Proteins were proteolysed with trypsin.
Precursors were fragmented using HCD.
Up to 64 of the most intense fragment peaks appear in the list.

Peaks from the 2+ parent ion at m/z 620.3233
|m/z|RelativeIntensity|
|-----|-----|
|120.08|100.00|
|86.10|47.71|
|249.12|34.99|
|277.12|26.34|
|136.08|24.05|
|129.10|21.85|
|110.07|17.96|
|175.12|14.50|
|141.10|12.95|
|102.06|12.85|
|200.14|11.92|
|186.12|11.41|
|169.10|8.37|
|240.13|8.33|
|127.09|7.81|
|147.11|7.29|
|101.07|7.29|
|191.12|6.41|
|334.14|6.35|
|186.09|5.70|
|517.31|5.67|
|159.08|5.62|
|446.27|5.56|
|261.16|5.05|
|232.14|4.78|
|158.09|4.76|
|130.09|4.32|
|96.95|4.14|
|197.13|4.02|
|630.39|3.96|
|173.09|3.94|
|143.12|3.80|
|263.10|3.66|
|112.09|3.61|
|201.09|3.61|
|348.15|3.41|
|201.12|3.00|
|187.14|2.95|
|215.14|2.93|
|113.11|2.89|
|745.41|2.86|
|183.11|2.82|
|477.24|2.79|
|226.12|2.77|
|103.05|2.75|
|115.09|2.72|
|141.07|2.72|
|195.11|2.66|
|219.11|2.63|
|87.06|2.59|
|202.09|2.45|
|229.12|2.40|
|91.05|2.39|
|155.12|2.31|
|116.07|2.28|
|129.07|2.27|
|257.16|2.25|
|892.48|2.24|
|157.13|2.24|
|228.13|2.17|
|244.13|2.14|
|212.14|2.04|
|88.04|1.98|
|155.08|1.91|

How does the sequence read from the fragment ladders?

Precursor at m/z 620.3233 and 2+, hence neutral mass 1238.632 Da.

y ions in order from the C-terminus, measured from water plus a proton (19.018):
y1 147.11: +128.09 = K
y2 261.16: +114.05 = N
y3 446.27: +185.11 = K(+57.02)
y4 517.31: +71.04 = A
y5 630.39: +113.08 = L/I
y6 745.41: +115.02 = D
y7 892.48: +147.07 = F
Interval from the last y ion to the full peptide (MH+): 347.16 = an unresolved gap

The b series is read from the N-terminus and starts from a proton (1.007):
b2 277.12: +276.11 = a gap that may be E + F (this step gives no order)
b3 348.15: +71.03 = A

So far the sequence reads <276.11>AFDLAK[Carbamidomethyl]NK, with masses in place of the unread parts. I and L are not distinguished.

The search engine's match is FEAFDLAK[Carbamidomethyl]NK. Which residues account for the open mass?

276.11 Da is FE, whose residues add up to 276.111.
The whole peptide comes to 1238.630 Da, against 1238.632 measured.

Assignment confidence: fairly high
Ions assigned: 120.08 F immonium; 86.10 L/I immonium; 249.12 a2; 277.12 b2; 129.10 y1-H2O; 102.06 E immonium; 147.11 y1; 191.12 int(AF-CO); 334.14 int(AFD); 517.31 y4; 446.27 y3; 261.16 y2; 130.09 y1-NH3; 630.39 y5; 173.09 int(EA-CO); 263.10 int(FD); 201.09 int(EA); 348.15 b3; 201.12 int(DL-CO); 745.41 y6; 219.11 int(AF); 87.06 N immonium; 229.12 int(DL); 257.16 int(AK[Carbamidomethyl]); 892.48 y7; 244.13 y2-NH3; 88.04 D immonium